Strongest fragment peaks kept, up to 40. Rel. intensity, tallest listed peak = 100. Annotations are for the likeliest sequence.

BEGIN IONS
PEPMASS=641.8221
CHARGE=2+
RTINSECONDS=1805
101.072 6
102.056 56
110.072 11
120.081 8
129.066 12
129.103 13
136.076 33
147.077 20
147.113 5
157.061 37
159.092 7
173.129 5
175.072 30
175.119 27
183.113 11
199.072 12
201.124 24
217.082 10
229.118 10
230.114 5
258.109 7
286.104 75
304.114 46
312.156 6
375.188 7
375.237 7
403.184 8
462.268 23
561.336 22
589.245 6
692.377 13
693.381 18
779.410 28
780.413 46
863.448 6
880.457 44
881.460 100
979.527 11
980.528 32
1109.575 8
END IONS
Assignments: 175.12 = y1 +R | 375.24 = y3 +SI | 462.27 = y4 +S | 561.34 = y5 +V | 692.38 = y6 +M | 779.41 = y7 +S | 880.46 = y8 +T | 979.53 = y9 +V | 175.07 = b2 +SS | 304.11 = b3 +E | 403.18 = b4 +V | 157.06 = b2-H2O | 286.10 = b3-H2O | 147.08 = a2 | 375.19 = a4 | 173.13 = VT-CO internal | 183.11 = VT-H2O internal | 199.07 = SE-H2O internal | 201.12 = VT internal | 217.08 = SE internal | 229.12 = EV internal | 102.06 = immonium E
Candidate: SSEVTSMVSSIR
Confidence in the match: 99%
Chemical formula: C51H91N15O21S
Theoretical neutral mass: 1281.6235 Da
Error: +4.8 ppm
Matched intensity: 62%
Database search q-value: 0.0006
Neutral mass: 1281.630 Da
Cleavage: one end was not made by the enzyme
Stretches of unproven order: S10-I11

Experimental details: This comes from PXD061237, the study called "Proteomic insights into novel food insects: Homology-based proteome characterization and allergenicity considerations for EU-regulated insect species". Sample details: material: dried whole insect powder. Peptides were produced with trypsin as the protease. The mass spectrometer used for acquisition was Q Exactive HF.